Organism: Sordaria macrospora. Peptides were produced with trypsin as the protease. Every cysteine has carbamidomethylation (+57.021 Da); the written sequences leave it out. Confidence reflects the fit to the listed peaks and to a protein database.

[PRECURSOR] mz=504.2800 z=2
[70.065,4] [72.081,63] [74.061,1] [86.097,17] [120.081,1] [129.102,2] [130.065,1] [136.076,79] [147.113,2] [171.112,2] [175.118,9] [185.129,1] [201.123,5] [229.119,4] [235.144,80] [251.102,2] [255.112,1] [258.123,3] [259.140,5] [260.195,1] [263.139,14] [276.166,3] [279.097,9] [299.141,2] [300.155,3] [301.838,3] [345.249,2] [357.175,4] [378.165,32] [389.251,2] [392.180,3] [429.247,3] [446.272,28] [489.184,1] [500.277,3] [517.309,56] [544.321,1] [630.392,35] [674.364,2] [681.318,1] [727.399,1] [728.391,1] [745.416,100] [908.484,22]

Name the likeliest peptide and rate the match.
VYDIAGLTR
ID confidence: almost certain, 99%

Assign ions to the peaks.
y7 745.42
a2 235.14
Y immonium 136.08
V immonium 72.08
y5 517.31
y6 630.39
b3 378.17
y4 446.27
y8 908.48
L/I immonium 86.10
b2 263.14
int. YD 279.10
y1 175.12
int. DI-CO 201.12
y2-NH3 259.14
int. DIAG 357.18
int. DI 229.12
y4-NH3 429.25
int. DIA 300.16
y2 276.17
int. YDI 392.18
y5-NH3 500.28
int. YD-CO 251.10
y3 389.25
int. GL 171.11
T immonium 74.06
int. IA 185.13
y7-NH3 728.39